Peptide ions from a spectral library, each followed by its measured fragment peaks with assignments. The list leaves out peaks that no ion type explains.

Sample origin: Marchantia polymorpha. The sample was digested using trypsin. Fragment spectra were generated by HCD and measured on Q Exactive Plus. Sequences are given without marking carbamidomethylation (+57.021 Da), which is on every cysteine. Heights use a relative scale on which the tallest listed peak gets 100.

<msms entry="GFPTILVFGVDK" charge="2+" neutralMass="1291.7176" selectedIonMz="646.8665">
<peak_mz>544.819 777.447 177.101 890.530 664.364 199.107 991.578 565.295 1088.630 120.080 171.112 181.096 418.227 294.180 312.190 262.139 425.274 205.096 147.112 524.342 385.184 199.179 129.102 227.175 361.207 498.269 1070.619 535.813 973.574 417.248 304.163 187.143 130.086 671.412 215.138 197.127 547.286 244.127 328.221 710.420 403.195 302.148 213.159 326.243 427.289 247.143 611.353 272.123</peak_mz>
<abundance>100 95 90 81 67 64 61 60 49 45 43 39 34 31 29 23 21 19 14 12 8 8 8 8 7 7 6 6 5 5 4 4 4 4 4 4 3 3 3 3 2 2 2 2 2 2 2 1</abundance>
<ion>"y10^2" "y7" "a2" "y8" "y6" "int(PT)" "y9" "y5" "y10" "Imm-F" "int(PT-28)" "int(PT-18)" "y4" "int(PTI-18)" "int(PTI)" "y2" "int(PTIL)" "b2" "y1" "int(PTILV)" "b4-18" "int(IL-28)" "y1-18" "int(IL)" "y3" "b5-18" "y10-18" "y10-18^2" "y9-18" "int(LVFG)" "int(VFG)" "int(TI-28)" "y1-17" "int(PTILVF)" "int(TI)" "int(TI-18)" "y5-18" "y2-18" "int(TIL)" "b7-18" "b4" "b3" "int(LV)" "int(ILV)" "int(TILV)" "int(VF)" "b6-18" "int(GVD)"</ion>
</msms>
Estimated probability: 99%

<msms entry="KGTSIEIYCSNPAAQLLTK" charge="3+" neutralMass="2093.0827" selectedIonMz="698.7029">
<peak_mz>841.513 136.076 729.413 421.260 892.476 133.043 673.423 616.329 744.461 129.102 1253.582 248.160 147.113 1052.504 368.192 1139.541 481.277 1042.594 594.358 240.134 474.328 130.086 169.097 324.101 487.288 446.743 955.559 361.243 1121.520 362.110 101.071 173.128 201.123 102.056 702.831 202.083 874.474 344.104 215.140 313.189 365.214 357.179 1202.620 199.181 864.483 242.151 227.176 823.509 1025.557 230.151 197.129 187.145 469.276 243.134</peak_mz>
<abundance>100 84 68 59 42 39 32 24 24 23 17 16 15 12 11 11 11 10 9 9 9 9 8 8 8 8 8 7 7 7 7 6 6 6 5 5 5 5 5 5 5 4 4 4 4 4 4 4 3 3 3 3 3 3</abundance>
<ion>"y8" "Imm-Y" "b7" "y8^2" "b8" "Imm-C(cam)" "y6" "b6" "y7" "y1-18" "b11" "y2" "y1" "b9" "int(PAAQ)" "b10" "int(PAAQL)" "y10" "int(PAAQLL)" "int(PAA)" "y4" "y1-17" "b2-17" "int(YC)" "b5" "b8^2" "y9" "y3" "b10-18" "int(CSN)" "Imm-Q" "int(SI-28)" "int(SI)" "Imm-E" "b13-17^2" "int(SN)" "b8-18" "int(CSN-18)" "int(LT)" "int(AQL)" "b7^2" "b4-17" "y11" "int(LL-28)" "a8" "int(QL)" "int(LL)" "y8-18" "y10-17" "y2-18" "int(LT-18)" "int(LT-28)" "b5-18" "int(IE)"</ion>
</msms>
Estimated probability: 99%